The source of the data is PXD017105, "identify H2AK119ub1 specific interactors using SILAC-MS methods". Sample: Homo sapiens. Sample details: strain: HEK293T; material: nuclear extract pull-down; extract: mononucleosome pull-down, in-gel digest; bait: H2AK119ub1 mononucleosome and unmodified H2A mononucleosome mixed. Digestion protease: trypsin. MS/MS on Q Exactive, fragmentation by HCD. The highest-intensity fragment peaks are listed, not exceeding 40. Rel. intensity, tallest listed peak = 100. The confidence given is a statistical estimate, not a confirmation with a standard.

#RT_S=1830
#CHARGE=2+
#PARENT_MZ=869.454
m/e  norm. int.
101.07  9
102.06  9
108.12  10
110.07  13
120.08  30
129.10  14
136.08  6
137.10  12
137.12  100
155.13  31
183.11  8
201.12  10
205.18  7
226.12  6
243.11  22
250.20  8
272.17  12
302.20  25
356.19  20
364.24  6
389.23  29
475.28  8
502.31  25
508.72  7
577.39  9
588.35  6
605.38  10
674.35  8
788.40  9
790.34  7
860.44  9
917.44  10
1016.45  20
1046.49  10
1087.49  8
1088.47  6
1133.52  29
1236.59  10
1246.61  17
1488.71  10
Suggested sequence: K(+8.01)INQLSEENGDLSFK(+8.01) - 99%
Chemical formula: C62[13C]12H120N16[15N]4O27 | Theoretical neutral mass: 1736.8916 Da | Share of listed intensity explained: 78% | Bonds covered: 12 of 14 | Species: Homo sapiens | Measured neutral mass: 1736.893 Da | Residues the ladder does not order: K1-I2, G10-D11
Matched peaks: [(155.13, "y1 +K(+8.01)"), (302.20, "y2 +F"), (389.23, "y3 +S"), (502.31, "y4 +L"), (674.35, "y6 +GD"), (788.40, "y7 +N"), (917.44, "y8 +E"), (1046.49, "y9 +E"), (1133.52, "y10 +S"), (1246.61, "y11 +L"), (1488.71, "y13 +NQ"), (250.20, "b2 +K(+8.01)I"), (364.24, "b3 +N"), (605.38, "b5 +QL"), (1236.59, "b11"), (137.12, "y1-H2O"), (475.28, "b4-NH3"), (577.39, "a5"), (860.44, "parent-H2O^2"), (183.11, "int. LS-H2O"), (201.12, "int. LS"), (243.11, "int. NQ"), (356.19, "int. INQ"), (101.07, "immonium Q"), (102.06, "immonium E"), (120.08, "immonium F")]